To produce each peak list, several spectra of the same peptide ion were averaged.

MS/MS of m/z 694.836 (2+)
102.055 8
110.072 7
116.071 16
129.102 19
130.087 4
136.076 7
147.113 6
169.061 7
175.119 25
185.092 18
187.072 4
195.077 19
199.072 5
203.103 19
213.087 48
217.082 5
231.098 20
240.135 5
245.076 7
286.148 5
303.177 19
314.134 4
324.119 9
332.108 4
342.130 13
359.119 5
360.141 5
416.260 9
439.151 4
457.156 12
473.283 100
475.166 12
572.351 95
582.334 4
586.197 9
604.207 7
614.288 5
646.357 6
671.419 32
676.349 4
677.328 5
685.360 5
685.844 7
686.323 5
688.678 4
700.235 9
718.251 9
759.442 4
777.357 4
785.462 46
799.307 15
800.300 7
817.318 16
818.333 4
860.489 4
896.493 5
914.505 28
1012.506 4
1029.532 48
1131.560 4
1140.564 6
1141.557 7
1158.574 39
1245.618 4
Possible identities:
1) [+42.0106]-TSEDENVVGLQR | 0.99
PTMs: acetylation on the N-terminus | Matched intensity: 81% | Cleavages seen: 10 of 11 | Residues the ladder does not order: T1-S2
Labelled peaks:
- 102.055: immonium E
- 116.071: a_1
- 175.119: y_1
- 199.072: int SE-18
- 203.103: a_2
- 213.087: b_2-18
- 217.082: int SE
- 231.098: b_2
- 245.076: int ED
- 286.148: y_2-17
- 303.177: y_2
- 332.108: int SED
- 342.130: b_3-18
- 359.119: int DEN
- 360.141: b_3
- 416.260: y_3
- 457.156: b_4-18
- 473.283: y_4
- 475.166: b_4
- 572.351: y_5
- 586.197: b_5-18
- 604.207: b_5
- 671.419: y_6
- 686.323: prec-17^2
- 700.235: b_6-18
- 718.251: b_6
- 785.462: y_7
- 799.307: b_7-18
- 800.300: b_7-17
- 817.318: b_7
- 818.333: b_7 isotope
- 896.493: y_8-18
- 914.505: y_8
- 1012.506: y_9-17
- 1029.532: y_9
- 1140.564: y_10-18
- 1141.557: y_10-17
- 1158.574: y_10

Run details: Sample species: Escherichia coli. Fragmentation method: HCD.